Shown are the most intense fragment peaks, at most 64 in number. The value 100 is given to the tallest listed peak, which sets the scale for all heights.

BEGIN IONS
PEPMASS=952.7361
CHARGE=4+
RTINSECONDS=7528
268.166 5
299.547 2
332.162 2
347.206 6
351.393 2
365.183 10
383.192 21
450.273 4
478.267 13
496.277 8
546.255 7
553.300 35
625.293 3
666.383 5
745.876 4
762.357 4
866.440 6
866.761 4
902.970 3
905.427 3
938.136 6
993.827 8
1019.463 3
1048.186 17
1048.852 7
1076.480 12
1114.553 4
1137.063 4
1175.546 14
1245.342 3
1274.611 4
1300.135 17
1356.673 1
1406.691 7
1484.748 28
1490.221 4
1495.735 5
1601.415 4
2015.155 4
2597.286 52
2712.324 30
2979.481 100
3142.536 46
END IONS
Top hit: [Gln->pyro-Glu]-QIASLGIYPAVDPLDSTSRQLDPLVVGQEHYDTAR
Estimated confidence: highly likely, 90%
Also possible: -
Modified residues: cyclisation to pyroglutamate on the N-terminus | Calculated mass: 3806.9115 Da | Explained intensity: 83% | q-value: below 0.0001 | Residues whose order the peaks leave open: Q1-S4, P9-V11, P13-D22, P23-L24, Q28-E29, Y31-D32, T33-R35
Interpreted peaks: [(347.206, "y3"), (625.293, "y5"), (762.357, "y6"), (1019.463, "y8"), (1076.480, "y9"), (1175.546, "y10"), (1274.611, "y11"), (1484.748, "y13"), (2597.286, "y23"), (866.440, "y23³⁺"), (2712.324, "y24"), (1356.673, "y24²⁺"), (2979.481, "y27"), (1490.221, "y27²⁺"), (993.827, "y27³⁺"), (3142.536, "y28"), (1048.186, "y28³⁺"), (383.192, "b4"), (496.277, "b5"), (553.300, "b6"), (666.383, "b7"), (365.183, "b4-H2O"), (478.267, "b5-H2O"), (268.166, "a3"), (332.162, "internal-YPA")]

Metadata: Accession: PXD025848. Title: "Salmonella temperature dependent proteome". Organism(s): Salmonella enterica subsp. enterica serovar Typhimurium str. 14028S. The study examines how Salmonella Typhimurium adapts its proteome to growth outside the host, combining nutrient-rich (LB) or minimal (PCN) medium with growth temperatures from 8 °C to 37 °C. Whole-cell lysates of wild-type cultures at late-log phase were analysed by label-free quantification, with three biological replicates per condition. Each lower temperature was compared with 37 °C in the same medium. The sample: strain: 14028s (NCTC 12023); genotype: wild type; material: whole cell lysate; treatment: growth temperature 20 °C; medium: LB medium. Peptides were generated by digestion with trypsin. The measurements were made on Q Exactive.